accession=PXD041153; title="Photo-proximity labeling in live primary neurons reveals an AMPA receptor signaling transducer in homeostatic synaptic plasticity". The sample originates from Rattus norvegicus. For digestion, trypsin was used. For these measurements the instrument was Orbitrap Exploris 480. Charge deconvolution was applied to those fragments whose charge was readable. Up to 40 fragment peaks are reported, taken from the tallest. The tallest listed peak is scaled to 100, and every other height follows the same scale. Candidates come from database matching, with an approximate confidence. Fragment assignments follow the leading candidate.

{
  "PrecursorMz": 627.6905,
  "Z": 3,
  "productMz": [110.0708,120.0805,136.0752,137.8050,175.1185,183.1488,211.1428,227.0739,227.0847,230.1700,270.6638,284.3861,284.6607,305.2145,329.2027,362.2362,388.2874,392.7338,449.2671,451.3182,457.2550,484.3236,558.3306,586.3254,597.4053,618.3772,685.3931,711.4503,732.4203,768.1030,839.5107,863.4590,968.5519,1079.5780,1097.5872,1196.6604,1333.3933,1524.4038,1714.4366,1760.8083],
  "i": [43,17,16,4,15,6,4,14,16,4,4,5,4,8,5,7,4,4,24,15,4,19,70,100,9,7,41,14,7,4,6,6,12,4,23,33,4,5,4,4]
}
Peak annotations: 175.1185 y1 +R | 484.3236 y4 +PLV | 597.4053 y5 +L | 711.4503 y6 +N | 839.5107 y7 +Q | 968.5519 y8 +E | 1097.5872 y9 +E | 1196.6604 y10 +V | 362.2362 b1 +[+304.2071]-G | 449.2671 b2 +S | 586.3254 b3 +H | 685.3931 b4 +V | 392.7338 b5²⁺ +V | 457.2550 b6²⁺ +E | 1079.5780 y9-H2O | 284.6607 b3-H2O²⁺ | 558.3306 a3 | 183.1488 internal LP-CO | 211.1428 internal LP | 110.0708 immonium H | 305.2145 cleaved tag
Call: [+304.2071]-GSHVVEEQNLPLVR
Chance of being right: 0.99
Chemical formula: C76[13C]7H138N22[15N]2O25 | Precursor error: +3.0 ppm | Intensity explained: 76% | From protein: TP53-binding protein 1 (Tp53bp1, F1M842) | Position in protein: 250-263